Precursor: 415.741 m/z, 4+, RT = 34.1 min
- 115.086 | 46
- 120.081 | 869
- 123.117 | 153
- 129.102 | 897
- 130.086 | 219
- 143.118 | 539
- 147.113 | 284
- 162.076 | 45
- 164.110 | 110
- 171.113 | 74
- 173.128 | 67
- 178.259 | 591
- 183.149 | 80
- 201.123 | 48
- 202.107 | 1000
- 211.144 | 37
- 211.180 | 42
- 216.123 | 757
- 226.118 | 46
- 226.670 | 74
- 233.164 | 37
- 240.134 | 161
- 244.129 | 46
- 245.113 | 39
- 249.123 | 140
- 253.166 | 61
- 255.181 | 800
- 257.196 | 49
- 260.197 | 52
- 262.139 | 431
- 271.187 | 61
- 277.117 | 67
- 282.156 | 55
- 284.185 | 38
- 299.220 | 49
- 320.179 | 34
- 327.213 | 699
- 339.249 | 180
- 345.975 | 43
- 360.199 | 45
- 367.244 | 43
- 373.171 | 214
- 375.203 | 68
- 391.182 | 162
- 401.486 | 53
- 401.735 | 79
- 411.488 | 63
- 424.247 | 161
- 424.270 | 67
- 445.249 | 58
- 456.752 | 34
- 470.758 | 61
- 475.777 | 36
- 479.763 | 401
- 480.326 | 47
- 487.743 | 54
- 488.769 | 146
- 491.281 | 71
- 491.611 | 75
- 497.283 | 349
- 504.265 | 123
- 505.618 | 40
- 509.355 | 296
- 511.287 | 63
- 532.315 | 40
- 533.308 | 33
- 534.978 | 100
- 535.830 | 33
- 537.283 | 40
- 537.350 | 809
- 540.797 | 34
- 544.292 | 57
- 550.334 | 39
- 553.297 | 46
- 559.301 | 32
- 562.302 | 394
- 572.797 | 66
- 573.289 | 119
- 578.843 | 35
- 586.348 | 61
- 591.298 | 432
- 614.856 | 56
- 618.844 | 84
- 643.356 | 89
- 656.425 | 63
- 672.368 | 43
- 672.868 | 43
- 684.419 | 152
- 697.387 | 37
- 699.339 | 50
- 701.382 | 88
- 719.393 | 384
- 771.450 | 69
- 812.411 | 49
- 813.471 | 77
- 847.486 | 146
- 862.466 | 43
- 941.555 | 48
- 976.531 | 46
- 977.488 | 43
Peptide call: GLRPLFEKKSLEDK - firm, 99%
Calculated mass: 1658.9356 Da
Explained intensity: 64%
From protein: Prothrombin (F2, P00734)
Position in protein: 337-350
Peaks accounted for: 147.113: y1; 262.139: y2; 391.182: y3; 504.265: y4; 591.298: y5; 719.393: y6; 360.199: y6++; 847.486: y7; 424.247: y7++; 976.531: y8; 488.769: y8++; 562.302: y9++; 375.203: y9+++; 618.844: y10++; 445.249: y11+++; 497.283: y12+++; 534.978: y13+++; 401.486: y13++++; 171.113: b2; 327.213: b3; 164.110: b3++; 424.270: b4; 537.350: b5; 684.419: b6; 941.555: b8; 578.843: b10++; 129.102: y1-H2O; 130.086: y1-NH3; 244.129: y2-H2O; 245.113: y2-NH3; 373.171: y3-H2O; 573.289: y5-H2O; 701.382: y6-H2O; 479.763: y8-H2O++; 553.297: y9-H2O++; 143.118: a2; 299.220: a3; 509.355: a5; 656.425: a6; 411.488: parent-NH3++++; 173.128: int(SL-CO); 183.149: int(PL-CO); 201.123: int(SL); 211.144: int(PL); 249.123: int(FE-CO); 257.196: int(KK); 277.117: int(FE); 367.244: int(LRP); 480.326: int(LRPL); 533.308: int(FEKK); 120.081: F immonium; 401.735: y13++++ isotope

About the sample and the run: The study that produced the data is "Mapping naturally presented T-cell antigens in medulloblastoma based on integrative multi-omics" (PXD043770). Organism: Homo sapiens. Conditions of this sample: material: brain tumor tissue; clinical group: medulloblastoma; extract: HLA class II immunoprecipitation (Tü39 and L243). The samples were not digested with a protease. Instrument: Orbitrap Fusion Lumos, HCD.